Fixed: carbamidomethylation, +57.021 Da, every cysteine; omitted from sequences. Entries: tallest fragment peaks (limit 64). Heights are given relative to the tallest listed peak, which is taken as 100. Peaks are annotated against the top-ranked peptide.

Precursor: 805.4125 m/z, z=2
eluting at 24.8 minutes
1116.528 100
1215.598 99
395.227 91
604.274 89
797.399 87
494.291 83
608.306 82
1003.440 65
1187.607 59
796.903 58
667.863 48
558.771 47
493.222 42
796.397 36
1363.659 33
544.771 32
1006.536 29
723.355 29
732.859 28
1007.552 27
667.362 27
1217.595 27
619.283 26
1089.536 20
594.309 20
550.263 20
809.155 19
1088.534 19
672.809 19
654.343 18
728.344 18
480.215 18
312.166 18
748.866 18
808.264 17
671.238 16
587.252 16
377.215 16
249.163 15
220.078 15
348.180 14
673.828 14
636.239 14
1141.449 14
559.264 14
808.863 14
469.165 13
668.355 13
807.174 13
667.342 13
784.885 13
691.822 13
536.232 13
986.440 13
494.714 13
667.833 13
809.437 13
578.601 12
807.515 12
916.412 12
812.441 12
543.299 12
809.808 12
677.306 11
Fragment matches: 395.227 y3+ +FTK, 494.291 y4+ +V, 1006.536 y9+, 667.362 y12++ +GNR, 604.274 b5+, 916.412 b8+ +PTN, 1003.440 b9+ +S, 1116.528 b10+ +I, 558.771 b10++, 1215.598 b11+ +V, 608.306 b11++, 377.215 y3-H2O+, 587.252 b5-NH3+, 986.440 b9-NH3+, 493.222 b9-H2O++, 550.263 b10-NH3++, 723.355 b13-H2O++, 1088.534 a10+, 1187.607 a11+, 796.397 prec-H2O++, 796.903 prec-NH3++, 797.399 prec-NH3++ iso1, 1089.536 a10+ iso1
Peptide candidates: {"FEGNRPTNSIVFTK": "85%"}
Elemental formula: C72H112N20O22; Calculated mass: 1608.8260 Da; Intensity explained: 61%; Measured neutral mass: 1608.810 Da; Termini: one end was not made by the enzyme; Order taken from the database: F1-E2, G3-R5, P6-N8, F12-K14

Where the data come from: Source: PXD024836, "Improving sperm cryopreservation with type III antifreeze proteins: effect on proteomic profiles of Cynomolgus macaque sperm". Conditions of this sample: organism: Macaca fascicularis; material: sperm. The protein sample was treated with trypsin for digestion. Run on timsTOF Pro.